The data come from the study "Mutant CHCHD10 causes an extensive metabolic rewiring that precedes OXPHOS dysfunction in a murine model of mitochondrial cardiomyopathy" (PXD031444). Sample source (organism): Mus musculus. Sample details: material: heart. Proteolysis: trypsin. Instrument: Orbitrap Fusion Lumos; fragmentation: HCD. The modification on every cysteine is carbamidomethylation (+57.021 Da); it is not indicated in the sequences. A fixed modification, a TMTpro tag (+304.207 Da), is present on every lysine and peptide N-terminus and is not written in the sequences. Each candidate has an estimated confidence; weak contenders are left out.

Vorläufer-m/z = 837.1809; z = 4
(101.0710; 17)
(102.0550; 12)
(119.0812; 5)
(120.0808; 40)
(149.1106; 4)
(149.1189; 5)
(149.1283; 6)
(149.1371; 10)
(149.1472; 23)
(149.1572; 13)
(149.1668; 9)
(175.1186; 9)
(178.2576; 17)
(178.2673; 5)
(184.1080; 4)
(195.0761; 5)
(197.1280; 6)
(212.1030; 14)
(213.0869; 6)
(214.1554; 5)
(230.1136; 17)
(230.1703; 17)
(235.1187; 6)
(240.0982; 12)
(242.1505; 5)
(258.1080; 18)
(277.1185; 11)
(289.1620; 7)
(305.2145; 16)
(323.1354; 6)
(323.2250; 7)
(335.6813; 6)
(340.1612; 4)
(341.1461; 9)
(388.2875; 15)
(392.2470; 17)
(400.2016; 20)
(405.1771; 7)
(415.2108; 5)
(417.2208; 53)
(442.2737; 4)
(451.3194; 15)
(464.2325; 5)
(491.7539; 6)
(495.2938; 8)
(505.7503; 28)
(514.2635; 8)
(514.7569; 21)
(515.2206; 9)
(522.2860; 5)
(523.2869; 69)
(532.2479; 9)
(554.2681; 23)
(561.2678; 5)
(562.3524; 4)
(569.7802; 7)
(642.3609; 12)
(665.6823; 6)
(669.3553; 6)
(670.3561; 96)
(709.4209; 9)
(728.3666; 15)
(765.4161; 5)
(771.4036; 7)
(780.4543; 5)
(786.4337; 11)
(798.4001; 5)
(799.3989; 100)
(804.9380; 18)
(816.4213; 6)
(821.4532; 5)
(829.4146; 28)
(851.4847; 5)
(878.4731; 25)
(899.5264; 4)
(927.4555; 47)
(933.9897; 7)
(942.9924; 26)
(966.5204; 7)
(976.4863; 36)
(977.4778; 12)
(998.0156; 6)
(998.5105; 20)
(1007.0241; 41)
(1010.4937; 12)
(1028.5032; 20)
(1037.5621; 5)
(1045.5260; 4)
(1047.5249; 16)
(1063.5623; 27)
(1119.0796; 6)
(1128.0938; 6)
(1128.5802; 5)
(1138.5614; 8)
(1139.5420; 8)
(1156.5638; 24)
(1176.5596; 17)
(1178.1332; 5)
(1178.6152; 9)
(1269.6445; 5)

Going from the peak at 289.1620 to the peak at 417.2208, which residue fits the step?
Peak-to-peak difference 128.0588; matches glutamine (Q), residue mass 128.0586.

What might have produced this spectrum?
1. SMFEQTQIQEFKEAFTIM[Oxidation]DQNR	0.90

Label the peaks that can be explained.
101.0710 (Q immonium), 102.0550 (E immonium), 120.0808 (F immonium), 175.1186 (y1), 289.1620 (y2), 305.2145 (tag ion), 392.2470 (b1), 405.1771 (int FEQ), 417.2208 (y3), 495.2938 (a2), 515.2206 (y4-NH3), 523.2869 (b2), 532.2479 (y4), 642.3609 (a3), 670.3561 (b3), 709.4209 (int EFK), 728.3666 (y6-CH4SO), 771.4036 (a4), 780.4543 (int FKEA), 799.3989 (b4), 829.4146 (y7-CH4SO), 927.4555 (b5), 976.4863 (y8-CH4SO), 1010.4937 (b6-H2O), 1028.5032 (b6), 1047.5249 (y9-CH4SO), 1138.5614 (b7-H2O), 1139.5420 (b7-NH3), 1156.5638 (b7), 1176.5596 (y10-CH4SO), 1269.6445 (b8)

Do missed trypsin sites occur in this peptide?
Yes: after K12 (1 in all).

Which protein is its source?
Myosin regulatory light chain 2, ventricular/cardiac muscle isoform (Myl2, P51667), residues 19 to 40.

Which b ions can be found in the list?
b1, b2, b3, b4, b5, b6, b7 and b8.